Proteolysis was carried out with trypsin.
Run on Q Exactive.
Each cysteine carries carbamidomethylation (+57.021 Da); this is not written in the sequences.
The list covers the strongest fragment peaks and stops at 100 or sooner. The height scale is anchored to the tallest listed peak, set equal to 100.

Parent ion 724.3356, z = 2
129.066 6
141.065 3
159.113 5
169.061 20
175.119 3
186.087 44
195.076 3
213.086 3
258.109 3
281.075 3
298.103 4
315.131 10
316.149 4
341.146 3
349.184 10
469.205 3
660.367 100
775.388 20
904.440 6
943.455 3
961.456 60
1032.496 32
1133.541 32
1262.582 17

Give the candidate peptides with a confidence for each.
* GQETAGEDPTLSSR: 99%

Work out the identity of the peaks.
y1	175.119
y3	349.184
y6	660.367
y7	775.388
y8	904.440
y9	961.456
y10	1032.496
y11	1133.541
y12	1262.582
b2	186.087
b3	315.131
y9-H2O	943.455
b2-NH3	169.061
b3-NH3	298.103
b5-H2O	469.205
internal AG	129.066
internal DP	213.086
internal QE	258.109

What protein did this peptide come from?
Fibronectin type III-like domain-containing protein (LOC543515, A0A3Q7EQN7), residues 184 to 197 (not unique: other genes encoding it, 1).

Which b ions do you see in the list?
b2 and b3.